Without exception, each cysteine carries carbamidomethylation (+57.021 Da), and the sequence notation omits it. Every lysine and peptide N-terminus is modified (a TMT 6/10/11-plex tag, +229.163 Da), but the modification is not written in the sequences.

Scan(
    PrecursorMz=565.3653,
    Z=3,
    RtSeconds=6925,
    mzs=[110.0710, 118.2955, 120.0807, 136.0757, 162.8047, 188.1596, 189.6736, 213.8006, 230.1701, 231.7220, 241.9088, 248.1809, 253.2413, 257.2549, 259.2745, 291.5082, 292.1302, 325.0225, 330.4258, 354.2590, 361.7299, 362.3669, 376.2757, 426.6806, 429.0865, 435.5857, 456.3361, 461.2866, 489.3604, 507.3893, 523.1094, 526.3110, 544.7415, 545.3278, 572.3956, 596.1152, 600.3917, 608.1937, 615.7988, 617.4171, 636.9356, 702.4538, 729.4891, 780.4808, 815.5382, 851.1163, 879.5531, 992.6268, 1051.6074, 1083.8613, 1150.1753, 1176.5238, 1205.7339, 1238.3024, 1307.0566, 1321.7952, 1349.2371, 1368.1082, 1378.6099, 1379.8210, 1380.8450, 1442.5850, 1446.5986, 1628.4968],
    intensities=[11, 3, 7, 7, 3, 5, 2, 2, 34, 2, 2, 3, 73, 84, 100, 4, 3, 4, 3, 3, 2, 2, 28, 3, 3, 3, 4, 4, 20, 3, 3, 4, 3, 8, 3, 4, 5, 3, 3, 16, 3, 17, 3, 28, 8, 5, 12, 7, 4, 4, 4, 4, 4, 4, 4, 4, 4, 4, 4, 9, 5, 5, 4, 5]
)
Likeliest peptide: KDIVYQLK
How sure: 0.99
Modifications: only the fixed ones; Explained intensity: 31%; Backbone bonds with an ion: 6 of 7; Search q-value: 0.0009; Taxon: Mytilus galloprovincialis; Residues the ladder does not order: K1-D2
Fragment annotation:
136.0757 imm Y
230.1701 intact tag
376.2757 y1
489.3604 y2
545.3278 y7-18^2+
600.3917 y3-17
617.4171 y3
702.4538 b2
780.4808 y4
815.5382 b3
879.5531 y5
992.6268 y6
1205.7339 b6

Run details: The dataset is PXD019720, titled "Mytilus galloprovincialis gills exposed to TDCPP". Derived from Mytilus galloprovincialis. Digest: trypsin. The instrument in this experiment was LTQ Orbitrap Elite.